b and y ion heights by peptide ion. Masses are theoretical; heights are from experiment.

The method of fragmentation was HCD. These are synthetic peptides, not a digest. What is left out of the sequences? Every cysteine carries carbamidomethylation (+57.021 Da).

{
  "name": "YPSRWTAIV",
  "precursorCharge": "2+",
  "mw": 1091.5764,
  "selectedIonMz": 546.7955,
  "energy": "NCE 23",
  "ions": [[862.421, 100.0, "b7"], [488.256, 77.2, "b8 2+"], [431.714, 44.3, "b7 2+"], [975.505, 39.2, "b8"], [231.170, 26.6, "y2"], [465.264, 22.8, "y8 2+"], [118.086, 16.5, "y1"], [832.468, 15.2, "y7"], [929.520, 11.4, "y8"], [791.383, 10.1, "b6"], [261.123, 5.1, "b2"], [690.336, 3.8, "b5"], [396.195, 2.5, "b6 2+"], [504.257, 2.5, "b4"]]
}

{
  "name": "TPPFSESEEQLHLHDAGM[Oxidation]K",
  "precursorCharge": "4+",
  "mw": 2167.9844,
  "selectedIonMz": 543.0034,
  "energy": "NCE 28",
  "ions": [[657.635, 100.0, "y17 3+"], [863.889, 39.4, "y15 2+"], [647.814, 29.8, "y11 2+"], [199.108, 28.7, "b2"], [755.851, 25.5, "y13 2+"], [519.263, 21.3, "y9 2+"], [712.335, 17.0, "y12 2+"], [583.293, 16.0, "y10 2+"], [462.721, 13.8, "y8 2+"], [937.423, 13.8, "y16 2+"], [422.207, 11.7, "y4"], [504.237, 8.5, "y13 3+"], [674.293, 8.5, "y6"], [689.986, 7.4, "y18 3+"], [147.113, 6.4, "y1"], [443.229, 6.4, "b4"], [537.234, 6.4, "y5"], [746.336, 6.4, "b7"], [787.377, 6.4, "y7"], [820.373, 6.4, "y14 2+"], [938.429, 6.4, "b17 2+"], [875.378, 5.3, "b8"], [351.170, 4.3, "y3"], [296.160, 2.1, "b3"], [432.212, 2.1, "y11 3+"], [625.284, 2.1, "y16 3+"], [924.436, 2.1, "y8"], [394.192, 1.1, "y7 2+"], [625.955, 1.1, "b17 3+"]]
}

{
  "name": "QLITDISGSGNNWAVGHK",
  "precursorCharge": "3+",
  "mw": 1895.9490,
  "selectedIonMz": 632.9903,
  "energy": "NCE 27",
  "ions": [[771.868, 100.0, "y15 2+"], [607.289, 97.0, "y12 2+"], [828.410, 62.0, "y16 2+"], [721.345, 52.0, "y14 2+"], [663.831, 47.0, "y13 2+"], [242.150, 31.0, "b2"], [511.299, 31.0, "y5"], [341.193, 30.0, "y3"], [563.773, 26.0, "y11 2+"], [1213.571, 25.0, "y12"], [440.262, 23.0, "y4"], [1126.539, 19.0, "y11"], [811.421, 18.0, "y7"], [982.485, 18.0, "y9"], [697.378, 17.0, "y6"], [925.464, 15.0, "y8"], [355.234, 12.0, "b3"], [1069.517, 10.0, "y10"], [491.746, 9.0, "y9 2+"], [535.262, 9.0, "y10 2+"], [147.113, 8.0, "y1"], [406.214, 7.0, "y7 2+"], [284.172, 6.0, "y2"], [463.236, 6.0, "y8 2+"], [884.952, 5.0, "y17 2+"], [571.309, 3.0, "b5"]]
}

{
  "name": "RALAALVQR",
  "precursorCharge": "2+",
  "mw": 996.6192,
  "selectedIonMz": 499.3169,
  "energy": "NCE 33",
  "ions": [[175.119, 100.0, "y1"], [596.388, 80.0, "b6"], [695.456, 80.0, "b7"], [841.525, 60.0, "y8"], [483.304, 40.0, "b5"], [657.404, 40.0, "y6"], [770.488, 40.0, "y7"], [823.515, 40.0, "b8"]]
}

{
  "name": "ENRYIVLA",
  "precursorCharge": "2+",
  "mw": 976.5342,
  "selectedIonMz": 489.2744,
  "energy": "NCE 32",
  "ions": [[775.410, 100.0, "b6"], [676.341, 50.0, "b5"], [203.139, 30.0, "y2"], [563.257, 13.0, "b4"], [888.494, 8.0, "b7"], [282.132, 3.0, "b4 2+"], [338.674, 3.0, "b5 2+"], [400.194, 3.0, "b3"]]
}

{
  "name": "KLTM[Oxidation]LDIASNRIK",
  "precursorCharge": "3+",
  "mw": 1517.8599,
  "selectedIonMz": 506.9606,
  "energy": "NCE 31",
  "ions": [[617.373, 100.0, "y5"], [688.410, 100.0, "y6"], [718.380, 82.4, "b6"], [147.113, 50.0, "y1"], [401.251, 41.2, "y7 2+"], [639.348, 38.2, "y11 2+"], [695.890, 35.3, "y12 2+"], [344.709, 29.4, "y6 2+"], [630.342, 26.5, "b11 2+"], [831.464, 23.5, "b7"], [530.341, 20.6, "y4"], [801.494, 20.6, "y7"], [309.190, 17.7, "y5 2+"], [359.694, 17.7, "b6 2+"], [490.269, 17.7, "b4"], [686.884, 17.7, "b12 2+"], [242.186, 14.7, "b2"], [260.197, 14.7, "y2"], [603.353, 14.7, "b5"], [916.521, 8.8, "y8"], [416.298, 5.9, "y3"], [588.824, 5.9, "y10 2+"], [902.502, 5.9, "b8"], [343.234, 2.9, "b3"], [458.764, 2.9, "y8 2+"], [1029.605, 2.9, "y9"]]
}

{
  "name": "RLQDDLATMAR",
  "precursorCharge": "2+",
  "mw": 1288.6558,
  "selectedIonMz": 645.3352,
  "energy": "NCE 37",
  "ions": [[175.119, 100.0, "y1"], [662.365, 64.5, "y6"], [628.305, 58.1, "b5"], [777.392, 38.7, "y7"], [513.278, 32.3, "b4"], [913.474, 29.0, "b8"], [741.389, 19.4, "b6"], [812.426, 19.4, "b7"], [1020.478, 16.1, "y9"], [1133.562, 16.1, "y10"], [892.419, 12.9, "y8"], [1115.551, 12.9, "b10"], [478.244, 6.5, "y4"], [1044.514, 6.5, "b9"]]
}

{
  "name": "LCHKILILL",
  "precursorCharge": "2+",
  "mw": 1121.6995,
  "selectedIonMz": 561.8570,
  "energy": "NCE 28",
  "ions": [[878.528, 100.0, "b7"], [439.768, 99.0, "b7 2+"], [496.310, 95.0, "b8 2+"], [245.186, 62.0, "y2"], [765.444, 54.0, "b6"], [849.592, 33.0, "y7"], [652.360, 22.0, "b5"], [505.315, 21.0, "y8 2+"], [274.122, 20.0, "b2"], [383.226, 18.0, "b6 2+"], [991.612, 16.0, "b8"], [132.102, 15.0, "y1"], [411.181, 13.0, "b3"], [425.300, 13.0, "y7 2+"], [539.276, 8.0, "b4"], [712.533, 7.0, "y6"], [1009.623, 3.0, "y8"], [358.270, 2.0, "y3"], [326.684, 1.0, "b5 2+"]]
}

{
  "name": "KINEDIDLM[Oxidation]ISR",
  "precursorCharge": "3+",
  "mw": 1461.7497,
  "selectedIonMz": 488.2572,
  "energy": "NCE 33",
  "ions": [[375.235, 100.0, "y3"], [828.410, 79.0, "b7"], [600.299, 77.0, "b5"], [522.270, 66.0, "y4"], [262.151, 43.0, "y2"], [750.381, 23.0, "y6"], [635.354, 22.0, "y5"], [175.119, 19.0, "y1"], [713.383, 18.0, "b6"], [601.310, 16.0, "b10 2+"], [941.494, 16.0, "b8"], [318.181, 14.0, "y5 2+"], [485.272, 9.0, "b4"], [261.639, 6.0, "y4 2+"], [356.229, 6.0, "b3"], [242.186, 5.0, "b2"], [300.653, 3.0, "b5 2+"], [414.709, 2.0, "b7 2+"], [1088.529, 2.0, "b9"], [243.140, 1.0, "b4 2+"]]
}

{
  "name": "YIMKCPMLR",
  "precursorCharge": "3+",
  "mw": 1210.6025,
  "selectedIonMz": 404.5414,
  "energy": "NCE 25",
  "ions": [[468.235, 100.0, "y7 2+"], [676.327, 82.0, "y5"], [516.296, 80.0, "y4"], [524.777, 41.0, "y8 2+"], [402.715, 38.0, "y6 2+"], [804.422, 20.0, "y6"], [277.155, 14.0, "b2"], [288.203, 12.0, "y2"], [175.119, 9.0, "y1"], [419.243, 9.0, "y3"], [258.652, 8.0, "y4 2+"], [338.667, 6.0, "y5 2+"], [696.321, 3.0, "b5"], [935.462, 2.0, "y7"], [348.664, 1.0, "b5 2+"]]
}

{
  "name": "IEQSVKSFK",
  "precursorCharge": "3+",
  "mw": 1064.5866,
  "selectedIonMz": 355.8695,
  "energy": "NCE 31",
  "ions": [[147.113, 100.0, "y1"], [695.409, 83.0, "y6"], [381.213, 81.0, "y3"], [509.308, 49.0, "y4"], [294.181, 26.0, "y2"], [608.377, 19.0, "y5"], [348.208, 18.0, "y6 2+"], [476.759, 16.0, "y8 2+"], [412.237, 10.0, "y7 2+"], [243.134, 8.0, "b2"]]
}